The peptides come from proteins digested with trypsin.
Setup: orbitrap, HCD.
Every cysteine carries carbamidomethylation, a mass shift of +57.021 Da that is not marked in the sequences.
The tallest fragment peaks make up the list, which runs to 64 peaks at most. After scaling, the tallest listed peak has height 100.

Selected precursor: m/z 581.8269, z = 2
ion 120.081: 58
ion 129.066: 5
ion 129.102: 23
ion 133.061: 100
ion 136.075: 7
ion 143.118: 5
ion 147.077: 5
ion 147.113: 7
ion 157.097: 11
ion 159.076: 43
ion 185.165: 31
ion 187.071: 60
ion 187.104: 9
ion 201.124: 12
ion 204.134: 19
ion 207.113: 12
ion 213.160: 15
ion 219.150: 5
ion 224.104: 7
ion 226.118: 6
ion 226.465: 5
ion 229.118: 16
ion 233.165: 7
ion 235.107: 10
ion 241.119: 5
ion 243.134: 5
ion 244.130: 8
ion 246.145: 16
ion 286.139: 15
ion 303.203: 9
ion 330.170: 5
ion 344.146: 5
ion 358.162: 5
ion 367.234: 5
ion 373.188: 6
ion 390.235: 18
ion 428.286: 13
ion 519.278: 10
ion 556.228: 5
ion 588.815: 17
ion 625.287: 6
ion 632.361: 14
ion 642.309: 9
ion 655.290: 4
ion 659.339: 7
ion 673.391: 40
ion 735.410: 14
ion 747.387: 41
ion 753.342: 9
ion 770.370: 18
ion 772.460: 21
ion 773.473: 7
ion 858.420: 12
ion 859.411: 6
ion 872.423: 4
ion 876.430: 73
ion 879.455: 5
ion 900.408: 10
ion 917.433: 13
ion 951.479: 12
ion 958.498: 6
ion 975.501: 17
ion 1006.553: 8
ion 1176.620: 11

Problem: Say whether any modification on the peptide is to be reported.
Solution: The answer is no.

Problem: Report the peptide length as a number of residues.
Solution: It has 12 residues.

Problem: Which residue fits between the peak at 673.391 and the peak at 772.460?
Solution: The match is valine (V): gap 99.069, residue mass 99.068.

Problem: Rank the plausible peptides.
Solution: GVSFVGSTPIAK
Estimated confidence: 0.99
Other possibilities: none found

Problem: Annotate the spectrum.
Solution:
imm. F 120.081
y7 673.391
a2 129.102
y8 772.460
internal-STP 286.139
y4 428.286
y2-17 201.124
b2 157.097
b3 244.130
y10 1006.553
y1 147.113
b4-18 373.188
b3-18 226.118

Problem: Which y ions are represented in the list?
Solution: y1, y4, y7, y8 and y10.

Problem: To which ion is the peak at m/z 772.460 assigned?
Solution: m/z 772.460 = y8; the last 8 residues (VGSTPIAK), charge 1+.